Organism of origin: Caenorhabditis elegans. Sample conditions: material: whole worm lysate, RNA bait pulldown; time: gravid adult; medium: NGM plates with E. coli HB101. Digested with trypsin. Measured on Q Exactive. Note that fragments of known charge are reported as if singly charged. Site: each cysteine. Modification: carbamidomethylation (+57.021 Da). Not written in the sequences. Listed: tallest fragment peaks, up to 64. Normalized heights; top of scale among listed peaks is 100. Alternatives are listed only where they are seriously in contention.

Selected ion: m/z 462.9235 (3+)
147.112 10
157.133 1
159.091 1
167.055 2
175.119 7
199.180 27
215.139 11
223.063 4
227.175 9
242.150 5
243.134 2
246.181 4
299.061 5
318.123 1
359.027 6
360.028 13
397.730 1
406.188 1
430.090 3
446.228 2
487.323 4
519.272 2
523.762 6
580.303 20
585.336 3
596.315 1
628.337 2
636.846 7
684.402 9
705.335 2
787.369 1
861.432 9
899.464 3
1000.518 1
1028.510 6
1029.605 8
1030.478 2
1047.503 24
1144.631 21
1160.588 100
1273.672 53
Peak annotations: y1 +K at 147.112 | y2 +V at 246.181 | y5 +AGL at 487.323 | y10 at 1029.605 | y11 +D at 1144.631 | y12 +E at 1273.672 | b2 +LE at 243.134 | b10 at 1028.510 | y12-H2O^2 at 628.337 | a2 at 215.139 | internal-AGL at 242.150
Peptide candidates:
- LEDGRTIDAGLVK: high, 99%
Modified residues: none
Formula: C59H103N17O21
Calculated mass: 1385.7514 Da
Share of listed intensity explained: 32%
Bonds covered: 7 of 12
From protein: Bifunctional glyoxylate cycle protein (icl-1, Q10663)
Protein's organism: Caenorhabditis elegans
Order not fixed by the main ion series: G4-D8, A9-G10